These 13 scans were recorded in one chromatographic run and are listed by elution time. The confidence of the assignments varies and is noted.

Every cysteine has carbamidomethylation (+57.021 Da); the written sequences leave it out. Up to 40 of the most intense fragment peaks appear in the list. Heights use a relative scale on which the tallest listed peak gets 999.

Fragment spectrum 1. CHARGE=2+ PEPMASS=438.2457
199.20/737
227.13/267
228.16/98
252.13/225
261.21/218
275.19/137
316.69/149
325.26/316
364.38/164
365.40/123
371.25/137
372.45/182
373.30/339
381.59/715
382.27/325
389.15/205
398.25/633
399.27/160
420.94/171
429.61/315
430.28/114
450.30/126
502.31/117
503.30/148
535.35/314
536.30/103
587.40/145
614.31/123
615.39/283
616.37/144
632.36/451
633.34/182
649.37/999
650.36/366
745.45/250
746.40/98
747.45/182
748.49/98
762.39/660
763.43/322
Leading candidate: ILNHHNK (95%)
Elemental formula: C38H62N14O10 | Measured neutral mass: 874.477 Da
Assigned peaks:
199.20,a_2
227.13,b_2
261.21,y_2
325.26,y_5++
398.25,y_3
399.27,y_3 13C
429.61,precursor-H2O++
450.30,a_4
535.35,y_4
536.30,y_4 13C
587.40,a_5
615.39,b_5
616.37,b_5 13C
649.37,y_5
650.36,y_5 13C
745.45,y_6-NH3
746.40,y_6-NH3 13C
762.39,y_6
763.43,y_6 13C

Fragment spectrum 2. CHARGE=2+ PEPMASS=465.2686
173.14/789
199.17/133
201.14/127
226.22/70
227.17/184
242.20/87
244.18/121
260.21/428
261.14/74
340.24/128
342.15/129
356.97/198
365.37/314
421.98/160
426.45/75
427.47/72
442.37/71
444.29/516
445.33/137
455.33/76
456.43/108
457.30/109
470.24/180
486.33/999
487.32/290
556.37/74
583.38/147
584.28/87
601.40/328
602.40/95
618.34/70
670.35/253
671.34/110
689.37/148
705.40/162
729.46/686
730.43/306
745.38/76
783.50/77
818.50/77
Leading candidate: SLKDPEIK (95%)
Elemental formula: C41H72N10O14 | Measured neutral mass: 928.523 Da
Assigned peaks:
173.14,a_2
201.14,b_2
242.20,y_2-H2O
260.21,y_2
365.37,y_6++
421.98,y_7++
444.29,b_4
445.33,b_4 13C
456.43,precursor-H2O++
486.33,y_4
487.32,y_4 13C
583.38,y_5-H2O
601.40,y_5
602.40,y_5 13C
670.35,b_6
671.34,b_6 13C
729.46,y_6
730.43,y_6 13C
783.50,b_7

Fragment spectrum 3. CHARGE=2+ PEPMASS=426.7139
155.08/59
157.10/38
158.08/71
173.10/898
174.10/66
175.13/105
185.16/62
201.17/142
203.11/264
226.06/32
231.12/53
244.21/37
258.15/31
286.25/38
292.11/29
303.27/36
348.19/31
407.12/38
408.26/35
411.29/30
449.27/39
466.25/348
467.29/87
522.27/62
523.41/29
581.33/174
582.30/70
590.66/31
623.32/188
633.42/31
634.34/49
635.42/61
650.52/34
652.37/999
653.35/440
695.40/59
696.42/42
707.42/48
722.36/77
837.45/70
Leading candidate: SIADYQR (90%)
Elemental formula: C36H57N11O13 | Measured neutral mass: 851.413 Da
Assigned peaks:
157.10,y_1-H2O
158.08,y_1-NH3
173.10,a_2
175.13,y_1
201.17,b_2
244.21,a_3
286.25,y_2-NH3
303.27,y_2
449.27,y_3-NH3
466.25,y_3
467.29,y_3 13C
522.27,a_5
581.33,y_4
582.30,y_4 13C
634.34,y_5-H2O
635.42,y_5-NH3
652.37,y_5
653.35,y_5 13C

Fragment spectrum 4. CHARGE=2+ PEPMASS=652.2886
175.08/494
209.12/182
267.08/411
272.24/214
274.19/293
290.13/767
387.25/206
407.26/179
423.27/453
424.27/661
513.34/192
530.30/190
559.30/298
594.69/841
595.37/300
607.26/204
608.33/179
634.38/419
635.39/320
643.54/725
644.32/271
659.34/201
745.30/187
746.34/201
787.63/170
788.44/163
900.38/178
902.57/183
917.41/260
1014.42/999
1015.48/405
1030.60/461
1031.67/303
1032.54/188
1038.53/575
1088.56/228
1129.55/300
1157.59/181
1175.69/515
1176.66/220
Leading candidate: no reliable match
Measured neutral mass: 1302.563 Da

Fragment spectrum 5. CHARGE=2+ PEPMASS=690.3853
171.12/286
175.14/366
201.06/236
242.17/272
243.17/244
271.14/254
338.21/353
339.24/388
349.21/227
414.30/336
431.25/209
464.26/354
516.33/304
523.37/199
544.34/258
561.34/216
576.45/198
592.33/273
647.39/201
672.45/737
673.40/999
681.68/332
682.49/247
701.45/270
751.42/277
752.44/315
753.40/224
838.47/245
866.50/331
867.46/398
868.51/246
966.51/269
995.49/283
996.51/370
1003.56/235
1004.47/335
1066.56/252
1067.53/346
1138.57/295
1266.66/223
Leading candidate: unidentified
Measured neutral mass: 1378.756 Da

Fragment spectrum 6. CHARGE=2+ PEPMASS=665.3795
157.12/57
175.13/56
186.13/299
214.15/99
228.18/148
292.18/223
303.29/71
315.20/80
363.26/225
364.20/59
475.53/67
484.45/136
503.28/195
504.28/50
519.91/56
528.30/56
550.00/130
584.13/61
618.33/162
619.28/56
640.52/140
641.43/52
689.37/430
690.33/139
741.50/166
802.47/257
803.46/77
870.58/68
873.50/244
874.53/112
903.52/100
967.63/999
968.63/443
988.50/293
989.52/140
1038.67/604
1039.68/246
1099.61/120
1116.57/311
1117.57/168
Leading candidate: YKAPETPVGIVR (98%)
Elemental formula: C61H100N16O17 | Measured neutral mass: 1328.744 Da
Assigned peaks:
157.12,y_1-H2O
175.13,y_1
292.18,b_2
363.26,b_3
364.20,b_3 13C
475.53,y_9-H2O++
484.45,y_9++
584.13,y_11++
640.52,y_6
641.43,y_6 13C
741.50,y_7
870.58,y_8
967.63,y_9
968.63,y_9 13C
1038.67,y_10
1039.68,y_10 13C

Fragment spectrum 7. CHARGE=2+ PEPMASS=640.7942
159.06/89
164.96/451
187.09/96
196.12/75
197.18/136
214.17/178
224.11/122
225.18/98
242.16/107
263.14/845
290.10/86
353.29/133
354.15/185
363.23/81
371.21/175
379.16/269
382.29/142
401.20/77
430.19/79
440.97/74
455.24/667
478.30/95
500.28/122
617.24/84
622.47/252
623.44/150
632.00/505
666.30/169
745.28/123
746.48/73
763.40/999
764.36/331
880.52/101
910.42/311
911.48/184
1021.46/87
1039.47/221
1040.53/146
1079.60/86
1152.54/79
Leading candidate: QLEFPGMDSEK (99%)
Elemental formula: C55H85N13O20S | Measured neutral mass: 1279.574 Da
Assigned peaks:
214.17,a_2
224.11,b_2-H2O
242.16,b_2
353.29,b_3-H2O
354.15,b_3-NH3
363.23,y_3
371.21,b_3
382.29,y_7++
478.30,y_4
500.28,b_4-H2O
632.00,precursor-H2O++
666.30,y_6
745.28,y_7-H2O
746.48,y_7-H2O 13C
763.40,y_7
764.36,y_7 13C
910.42,y_8
911.48,y_8 13C
1021.46,y_9-H2O
1039.47,y_9
1040.53,y_9 13C
1152.54,y_10

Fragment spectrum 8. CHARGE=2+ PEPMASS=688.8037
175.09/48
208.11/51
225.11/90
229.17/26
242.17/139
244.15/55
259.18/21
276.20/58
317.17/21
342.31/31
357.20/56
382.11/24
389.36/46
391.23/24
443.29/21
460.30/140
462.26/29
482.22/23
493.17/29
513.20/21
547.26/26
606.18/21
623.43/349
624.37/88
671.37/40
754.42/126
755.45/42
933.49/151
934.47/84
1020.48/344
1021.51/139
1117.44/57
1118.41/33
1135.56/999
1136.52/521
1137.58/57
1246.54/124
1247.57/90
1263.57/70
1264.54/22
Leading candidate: unassigned
Measured neutral mass: 1375.593 Da

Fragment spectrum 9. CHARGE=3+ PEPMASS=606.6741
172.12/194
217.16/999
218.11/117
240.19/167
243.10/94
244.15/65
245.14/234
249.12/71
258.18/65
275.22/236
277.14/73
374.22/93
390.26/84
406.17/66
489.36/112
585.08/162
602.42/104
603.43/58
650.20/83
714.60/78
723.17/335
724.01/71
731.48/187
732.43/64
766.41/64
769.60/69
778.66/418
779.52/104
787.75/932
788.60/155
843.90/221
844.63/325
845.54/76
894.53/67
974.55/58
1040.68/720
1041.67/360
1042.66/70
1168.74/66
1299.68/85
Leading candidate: MIEFEKPVIEIVDKK (99%)
Elemental formula: C84H140N18O24S | Measured neutral mass: 1817.000 Da
Assigned peaks:
217.16,a_2
245.14,b_2
258.18,y_2-NH3
275.22,y_2
374.22,b_3
390.26,y_3
489.36,y_4
585.08,y_10++
602.42,y_5
650.20,b_5
723.17,y_12++
731.48,y_6
732.43,y_6 13C
787.75,y_13++
843.90,y_14++
844.63,y_7
845.54,y_7 13C
974.55,b_8
1040.68,y_9
1041.67,y_9 13C
1168.74,y_10

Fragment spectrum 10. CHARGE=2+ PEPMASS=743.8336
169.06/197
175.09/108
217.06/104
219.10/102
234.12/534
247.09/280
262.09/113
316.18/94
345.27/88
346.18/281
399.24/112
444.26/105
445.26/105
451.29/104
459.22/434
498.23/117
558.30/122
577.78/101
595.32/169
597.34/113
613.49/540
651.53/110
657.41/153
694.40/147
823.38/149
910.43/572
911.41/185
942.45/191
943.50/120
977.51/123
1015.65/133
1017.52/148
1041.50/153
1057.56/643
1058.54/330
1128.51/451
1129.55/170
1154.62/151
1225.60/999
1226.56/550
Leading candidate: NFPAFSEQDFER (99%)
Elemental formula: C67H91N17O22 | Measured neutral mass: 1485.653 Da
Assigned peaks:
175.09,y_1
234.12,a_2
262.09,b_2
451.29,y_3
613.49,y_10++
694.40,y_5
823.38,y_6
910.43,y_7
911.41,y_7 13C
1057.56,y_8
1058.54,y_8 13C
1128.51,y_9
1129.55,y_9 13C
1225.60,y_10
1226.56,y_10 13C

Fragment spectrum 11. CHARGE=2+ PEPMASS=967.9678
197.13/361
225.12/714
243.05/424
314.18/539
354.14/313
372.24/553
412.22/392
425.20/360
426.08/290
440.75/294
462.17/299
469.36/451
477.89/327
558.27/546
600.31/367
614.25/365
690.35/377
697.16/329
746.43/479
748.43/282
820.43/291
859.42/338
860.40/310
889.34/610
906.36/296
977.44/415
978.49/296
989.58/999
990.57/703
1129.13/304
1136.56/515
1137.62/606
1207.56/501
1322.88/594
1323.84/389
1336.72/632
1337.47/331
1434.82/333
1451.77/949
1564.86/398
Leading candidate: unknown
Measured neutral mass: 1933.921 Da

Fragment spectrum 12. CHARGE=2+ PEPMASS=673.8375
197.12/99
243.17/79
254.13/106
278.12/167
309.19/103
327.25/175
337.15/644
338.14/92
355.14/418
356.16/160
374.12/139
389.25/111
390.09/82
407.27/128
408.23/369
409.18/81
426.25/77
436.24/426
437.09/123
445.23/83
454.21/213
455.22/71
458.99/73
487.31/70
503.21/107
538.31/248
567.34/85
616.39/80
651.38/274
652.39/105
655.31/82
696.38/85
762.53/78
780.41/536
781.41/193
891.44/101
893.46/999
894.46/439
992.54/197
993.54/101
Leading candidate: no reliable match
Measured neutral mass: 1345.660 Da

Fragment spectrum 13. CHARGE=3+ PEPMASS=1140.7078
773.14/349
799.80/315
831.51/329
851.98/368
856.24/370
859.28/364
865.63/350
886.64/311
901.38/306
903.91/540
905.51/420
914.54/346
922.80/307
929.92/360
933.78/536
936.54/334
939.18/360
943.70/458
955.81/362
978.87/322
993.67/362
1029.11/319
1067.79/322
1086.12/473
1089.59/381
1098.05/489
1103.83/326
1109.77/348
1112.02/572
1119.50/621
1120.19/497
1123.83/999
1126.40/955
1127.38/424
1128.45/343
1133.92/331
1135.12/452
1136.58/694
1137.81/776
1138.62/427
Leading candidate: no reliable match
Measured neutral mass: 3419.102 Da

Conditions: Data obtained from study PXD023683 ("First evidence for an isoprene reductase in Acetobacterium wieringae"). An anaerobic enrichment culture dominated by Acetobacterium wieringae (with a minor Comamonas sp.) was grown on H2/bicarbonate with or without isoprene to find proteins involved in isoprene reduction to methylbutene. Label-free comparative metaproteomics of replicate cultures from both conditions was combined with metagenome-assembled genomes. Pooled cell aggregates bead-beaten, 30 kDa filter washed, FASP with DTT/iodoacetamide and trypsin; nanoLC C18 30 min gradient, Orbitrap Fusion Lumos positive ESI data-dependent acquisition, label-free. Conditions of this sample: organism: enrichment culture (Acetobacterium wieringae and Comamonas sp.); material: cells; medium: H2/bicarbonate minimal medium; treatment: isoprene; time: 10 days. The protease here was trypsin. Recorded with HCD fragmentation (instrument: Orbitrap Fusion Lumos). Fragments were measured at unit resolution, so match them within 0.5 m/z.